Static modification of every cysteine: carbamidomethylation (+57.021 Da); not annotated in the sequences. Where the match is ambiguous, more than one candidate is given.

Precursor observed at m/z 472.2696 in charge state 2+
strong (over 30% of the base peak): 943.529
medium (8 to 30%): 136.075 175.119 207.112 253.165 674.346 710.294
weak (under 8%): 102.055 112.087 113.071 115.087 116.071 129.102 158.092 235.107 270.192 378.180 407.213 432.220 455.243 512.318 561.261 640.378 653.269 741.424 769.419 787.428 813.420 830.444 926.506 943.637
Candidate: IRIEQER, 0.98
PTMs: none
Formula: C39H70N14O13
Precursor error: -0.0 ppm
Bonds covered: 6 of 6
Measured neutral mass: 942.525 Da
Order not fixed by the main ion series: none
What each peak is: 943.53 [prec], 175.12 [y1], 674.35 [y5], 253.17 [b2-17], 813.42 [y6-17], 741.42 [a6], 769.42 [b6], 561.26 [y4], 512.32 [b4], 640.38 [b5], 432.22 [y3], 830.44 [y6], 158.09 [y1-17], 112.09 [immonium R-17], 270.19 [b2], 407.21 [y6-17^2+], 102.06 [immonium E]

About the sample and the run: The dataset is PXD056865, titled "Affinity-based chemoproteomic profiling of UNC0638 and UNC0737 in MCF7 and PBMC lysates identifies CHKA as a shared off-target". This sample is of Homo sapiens origin. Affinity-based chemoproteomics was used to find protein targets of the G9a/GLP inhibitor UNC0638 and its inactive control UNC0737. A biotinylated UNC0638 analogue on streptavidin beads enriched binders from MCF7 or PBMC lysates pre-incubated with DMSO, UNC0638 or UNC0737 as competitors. Sample details: strain: peripheral blood mononuclear cells; material: whole cell lysate; extract: affinity pull-down on immobilised UNC0965 (biotinylated UNC0638). Protein cleavage by trypsin. Mass spectrometer: Q Exactive. Where isotope peaks gave a fragment's charge, it was converted to its singly charged m/z.